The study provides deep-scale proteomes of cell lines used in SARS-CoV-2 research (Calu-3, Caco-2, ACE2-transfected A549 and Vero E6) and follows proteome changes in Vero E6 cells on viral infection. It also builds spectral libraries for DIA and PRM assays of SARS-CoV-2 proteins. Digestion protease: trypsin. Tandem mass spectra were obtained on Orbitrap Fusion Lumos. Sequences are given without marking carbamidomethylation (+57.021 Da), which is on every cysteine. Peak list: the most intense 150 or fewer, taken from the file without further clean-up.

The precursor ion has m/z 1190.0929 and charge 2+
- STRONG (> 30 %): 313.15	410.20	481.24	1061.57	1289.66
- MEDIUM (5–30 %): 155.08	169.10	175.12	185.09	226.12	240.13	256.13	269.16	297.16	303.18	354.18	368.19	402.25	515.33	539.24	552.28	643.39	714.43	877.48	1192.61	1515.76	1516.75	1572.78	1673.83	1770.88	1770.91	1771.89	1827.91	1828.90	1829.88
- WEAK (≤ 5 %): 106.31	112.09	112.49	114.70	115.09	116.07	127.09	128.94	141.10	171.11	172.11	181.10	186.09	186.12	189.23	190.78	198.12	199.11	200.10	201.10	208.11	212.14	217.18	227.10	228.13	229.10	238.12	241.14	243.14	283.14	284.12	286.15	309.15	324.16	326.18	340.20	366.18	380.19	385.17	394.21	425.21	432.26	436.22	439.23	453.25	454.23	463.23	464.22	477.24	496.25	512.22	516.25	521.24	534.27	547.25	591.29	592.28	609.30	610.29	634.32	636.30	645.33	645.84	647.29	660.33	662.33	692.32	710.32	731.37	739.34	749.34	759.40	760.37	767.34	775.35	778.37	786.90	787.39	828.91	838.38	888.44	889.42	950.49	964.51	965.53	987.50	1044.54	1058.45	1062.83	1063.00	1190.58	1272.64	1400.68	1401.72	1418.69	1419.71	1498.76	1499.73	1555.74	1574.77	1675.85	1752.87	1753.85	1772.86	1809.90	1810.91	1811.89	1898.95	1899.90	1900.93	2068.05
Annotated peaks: y_1 at 175.12, y_2 at 303.18, y_3 at 402.25, y_4 at 515.33, y_5 at 643.39, y_6 at 714.43, y_7 at 877.48, y_8 at 964.51, y_9 at 1061.57, y_10 at 1192.61, y_11 at 1289.66, y_12 at 1418.69, y_13 at 1515.76, y_14 at 1572.78, y_14(2+) at 786.90, y_15 at 1673.83, y_16 at 1770.88, y_17 at 1827.91, y_18 at 1898.95, b_2 at 185.09, b_3 at 256.13, b_4 at 313.15, b_5 at 410.20, b_6 at 481.24, b_7 at 552.28, b_8 at 609.30, y_2-17 at 286.15, y_9-17 at 1044.54, y_11-17 at 1272.64, y_14-17 at 1555.74, y_15-17(2+) at 828.91, y_16-18 at 1752.87, y_16-17 at 1753.85, y_17-18 at 1809.90, b_3-18 at 238.12, b_6-18 at 463.23, b_7-18 at 534.27, b_8-18 at 591.29, a_3 at 228.13, a_6 at 453.25, int. GP-28 at 127.09, int. PA-28 at 141.10, int. GP at 155.08, int. PA at 169.10, int. PT-28 at 171.11, int. AQ-28 at 172.11, int. PT-18 at 181.10, int. PT at 199.11, int. AQ at 200.10, int. PM-28 at 201.10, int. AGP at 226.12, int. PE at 227.10, int. PM at 229.10, int. PAA at 240.13, int. GPE at 284.12, int. AAGP at 297.16, int. PEP at 324.16, int. TGPE at 385.17, int. PAAGP at 394.21, int. PSYAQ at 547.25, int. PMPSYA at 647.29, int. PSYAQL at 660.33, Imm-R-17 at 112.09, b_2 isotope at 186.09, int. PAA isotope at 241.14, y_13 isotope at 1516.75, y_16 isotope at 1771.89
Sequences that fit:
1. (ac)-AAAGPAAGPTGPEPMPSYAQLVQR: 0.99
Modified residues: acetylation on the N-terminus
Formula: C104H163N29O33S
Calculated monoisotopic mass: 2378.1689 Da
Bonds covered: 22 of 23
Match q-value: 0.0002
Residues whose order the peaks leave open: A1-A2